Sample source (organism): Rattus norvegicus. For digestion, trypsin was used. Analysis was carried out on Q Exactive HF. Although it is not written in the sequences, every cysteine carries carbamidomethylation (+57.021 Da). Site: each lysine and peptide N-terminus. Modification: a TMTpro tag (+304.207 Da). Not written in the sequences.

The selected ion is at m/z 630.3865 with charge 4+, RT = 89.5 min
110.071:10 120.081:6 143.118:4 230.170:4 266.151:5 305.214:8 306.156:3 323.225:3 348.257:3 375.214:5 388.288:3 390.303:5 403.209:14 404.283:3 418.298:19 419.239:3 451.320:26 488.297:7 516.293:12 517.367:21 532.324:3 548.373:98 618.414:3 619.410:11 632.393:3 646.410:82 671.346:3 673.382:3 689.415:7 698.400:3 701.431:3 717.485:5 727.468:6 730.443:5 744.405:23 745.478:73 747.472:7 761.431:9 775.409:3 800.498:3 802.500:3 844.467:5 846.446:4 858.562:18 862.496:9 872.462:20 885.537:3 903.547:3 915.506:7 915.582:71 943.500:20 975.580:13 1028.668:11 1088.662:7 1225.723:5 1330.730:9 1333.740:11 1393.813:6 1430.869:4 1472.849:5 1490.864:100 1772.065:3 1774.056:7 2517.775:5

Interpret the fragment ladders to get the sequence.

Precursor: m/z 630.3865; charge: 4+; neutral mass: 2517.517 Da.

The y ions, taken from the C-terminus, build up from water plus a proton (19.018):
y1 451.320: +432.302 = K(+304.21)
y2 548.373: +97.053 = P
y3 619.410: +71.037 = A
y4 747.472: +128.062 = Q
y5 862.496: +115.024 = D
y6 975.580: +113.084 = L/I
y7 1088.662: +113.082 = L/I
y8 1225.723: +137.061 = H
y10 1393.813: +168.090 = a gap that may be A + P (this step gives no order)
y11 1490.864: +97.051 = P
y? 1774.056: +283.192 = a gap of unknown composition
Spacing between the final y ion and MH+: 744.47 = a gap of unknown composition

The b ladder begins at 1.007 (a proton) and is read from the N-terminus:
b1 418.298: +417.291 = L/I with the terminal +304.21
b2 517.367: +99.069 = V
b3 646.410: +129.043 = E
b4 745.478: +99.068 = V
b5 858.562: +113.084 = L/I
b6 915.582: +57.020 = G
b7 1028.668: +113.086 = L/I
b? 1430.869: +402.201 = a gap of unknown composition
b? 1772.065: +341.196 = a gap of unknown composition

These singly charged ions give only part of the sequence: LVEVLGLP<168.090>HLLDQAPK. Mass does not tell L from I, so L stands for either.

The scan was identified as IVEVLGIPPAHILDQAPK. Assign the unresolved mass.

168.090: PA, 168.090 by calculation
Peptide mass: 2517.518 Da (calculated).

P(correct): 99%
Labelled peaks: 110.07 Imm-H | 266.15 internal PPA | 305.21 tag ion | 306.16 internal PAH | 390.30 a1 | 403.21 internal PPAH | 418.30 b1 | 419.24 internal PAHI | 451.32 y1 | 488.30 y6(2+) | 516.29 internal PPAHI | 517.37 b2 | 532.32 internal PAHIL | 548.37 y2 | 618.41 a3 | 619.41 y3 | 646.41 b3 | 717.49 a4 | 727.47 b4-18 | 730.44 y4-17 | 745.48 b4 | 747.47 y4 | 858.56 b5 | 862.50 y5 | 915.58 b6 | 975.58 y6 | 1028.67 b7 | 1088.66 y7 | 1225.72 y8 | 1393.81 y10 | 1430.87 b11 | 1472.85 y11-18 | 1490.86 y11 | 1772.07 b14 | 1774.06 y14